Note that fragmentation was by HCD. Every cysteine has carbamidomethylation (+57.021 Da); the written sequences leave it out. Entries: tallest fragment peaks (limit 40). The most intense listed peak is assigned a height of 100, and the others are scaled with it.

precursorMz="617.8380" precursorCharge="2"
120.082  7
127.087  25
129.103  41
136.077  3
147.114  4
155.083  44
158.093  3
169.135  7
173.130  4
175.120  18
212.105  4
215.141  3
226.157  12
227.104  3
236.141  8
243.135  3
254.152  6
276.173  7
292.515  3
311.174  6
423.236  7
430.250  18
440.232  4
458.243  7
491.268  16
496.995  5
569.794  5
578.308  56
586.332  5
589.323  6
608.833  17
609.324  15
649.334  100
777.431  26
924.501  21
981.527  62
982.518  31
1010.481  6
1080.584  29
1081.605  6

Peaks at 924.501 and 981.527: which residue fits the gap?
The separation is 57.026, consistent with glycine (G) at residue mass 57.021.

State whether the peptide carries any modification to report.
No, none to report.

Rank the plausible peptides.
GPVGFKPETFR 0.99

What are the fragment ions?
175.120: y1; 423.236: y3; 649.334: y5; 777.431: y6; 924.501: y7; 981.527: y8; 491.268: y8^2+; 1080.584: y9; 589.323: y10^2+; 155.083: b2; 254.152: b3; 311.174: b4; 458.243: b5; 586.332: b6; 158.093: y1-NH3; 236.141: b3-H2O; 440.232: b5-H2O; 127.087: a2; 226.157: a3; 430.250: a5; 608.833: p-H2O^2+; 609.324: p-NH3^2+; 227.104: int PE; 276.173: int FK; 120.082: immonium F

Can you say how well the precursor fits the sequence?
The computed m/z is 617.8326; the error is therefore +8.8 ppm.

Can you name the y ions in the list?
y1, y3, y5, y6, y7, y8, y9 and y10.

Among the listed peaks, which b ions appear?
b2, b3, b4, b5 and b6.